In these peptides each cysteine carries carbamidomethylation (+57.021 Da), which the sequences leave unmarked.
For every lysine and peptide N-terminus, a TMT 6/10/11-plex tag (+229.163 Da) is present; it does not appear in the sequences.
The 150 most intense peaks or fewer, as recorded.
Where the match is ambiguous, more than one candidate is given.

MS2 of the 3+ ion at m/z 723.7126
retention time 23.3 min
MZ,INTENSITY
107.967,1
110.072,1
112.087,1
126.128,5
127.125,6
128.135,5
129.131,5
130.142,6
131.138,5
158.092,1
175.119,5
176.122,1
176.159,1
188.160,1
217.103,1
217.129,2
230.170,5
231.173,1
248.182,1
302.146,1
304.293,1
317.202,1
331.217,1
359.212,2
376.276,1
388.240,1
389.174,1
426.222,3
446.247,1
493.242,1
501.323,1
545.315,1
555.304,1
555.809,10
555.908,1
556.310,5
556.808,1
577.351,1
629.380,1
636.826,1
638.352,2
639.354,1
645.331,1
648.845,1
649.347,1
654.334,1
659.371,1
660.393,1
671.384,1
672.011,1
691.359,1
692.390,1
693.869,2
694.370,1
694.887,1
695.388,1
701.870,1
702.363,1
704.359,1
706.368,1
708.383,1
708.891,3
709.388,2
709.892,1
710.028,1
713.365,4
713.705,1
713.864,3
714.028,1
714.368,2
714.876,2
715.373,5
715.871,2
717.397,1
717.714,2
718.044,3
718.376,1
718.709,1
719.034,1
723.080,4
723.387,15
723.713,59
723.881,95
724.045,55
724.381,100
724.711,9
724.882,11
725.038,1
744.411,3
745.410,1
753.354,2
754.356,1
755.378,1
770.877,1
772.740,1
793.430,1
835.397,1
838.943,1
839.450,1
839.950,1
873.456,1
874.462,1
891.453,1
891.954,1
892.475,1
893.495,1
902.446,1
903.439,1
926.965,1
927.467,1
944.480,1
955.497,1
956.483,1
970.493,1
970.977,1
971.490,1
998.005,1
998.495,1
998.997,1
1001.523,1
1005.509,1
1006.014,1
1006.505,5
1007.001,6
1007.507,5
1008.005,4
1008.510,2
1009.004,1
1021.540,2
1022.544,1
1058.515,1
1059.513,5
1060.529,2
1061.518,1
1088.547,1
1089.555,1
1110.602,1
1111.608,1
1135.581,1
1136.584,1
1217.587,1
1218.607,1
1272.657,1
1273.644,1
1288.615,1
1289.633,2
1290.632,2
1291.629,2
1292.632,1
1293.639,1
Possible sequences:
* SALQDEADKPYSSGSR	0.99
Molecular formula: C86[13C]8H151N23[15N]2O33 | Calculated mass: 2168.1115 Da | Error: +2.0 ppm | Bond coverage: 11 of 15 | Species: Rattus norvegicus | Neutral mass: 2168.116 Da | Residues whose order the peaks leave open: P10-Y11, S12-S15
What each peak is:
175.119,y_1
493.242,y_5
753.354,y_7
1110.602,y_8
555.809,y_8²⁺
648.845,y_10²⁺
713.365,y_11²⁺
770.877,y_12²⁺
891.453,y_14²⁺
926.965,y_15²⁺
317.202,b_1
388.240,b_2
501.323,b_3
629.380,b_4
744.411,b_5
873.456,b_6
944.480,b_7
1059.513,b_8
708.891,b_9²⁺
838.943,b_11²⁺
998.005,b_15²⁺
158.092,y_1-NH3
302.146,y_3-NH3
389.174,y_4-NH3
704.359,y_11-H2O²⁺
717.714,prec-H2O³⁺
718.044,prec-NH3³⁺
723.713,prec³⁺
112.087,immonium R-NH3
230.170,tag ion
126.128,reporter
127.125,reporter
128.135,reporter
129.131,reporter
130.142,reporter
131.138,reporter
176.122,y_1 M+1
231.173,tag ion M+1
556.310,y_8²⁺ M+1
556.808,y_8²⁺ M+2
649.347,y_10²⁺ M+1
709.388,b_9²⁺ M+1
709.892,b_9²⁺ M+2
713.864,y_11²⁺ M+1
714.368,y_11²⁺ M+2
714.876,y_11²⁺ M+3
718.376,prec-NH3³⁺ M+1
718.709,prec-NH3³⁺ M+2
724.045,prec³⁺ M+1
724.381,prec³⁺ M+2
724.711,prec³⁺ M+3
745.410,b_5 M+1
754.356,y_7 M+1
839.450,b_11²⁺ M+1
839.950,b_11²⁺ M+2
874.462,b_6 M+1
891.954,y_14²⁺ M+1
927.467,y_15²⁺ M+1
1111.608,y_8 M+1
Probable second peptide in the scan: ESVFTVEGGHR (2+, m/z 723.88): y_4 426.222, b_2 446.247, b_3 545.315, y_6 654.334, y_7 755.378, b_5 793.430, y_8 902.446, y_9 1001.523, b_7 1021.540, y_10 1088.547, b_9 1135.581

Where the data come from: Biological source: Rattus norvegicus. Experimental condition: material: adenohypophysis; multiplexed conditions: negative control and GnRH (gonadorelin) treated. Peptides were generated by digestion with trypsin. Mass spectrometer Q Exactive HF, fragmentation HCD.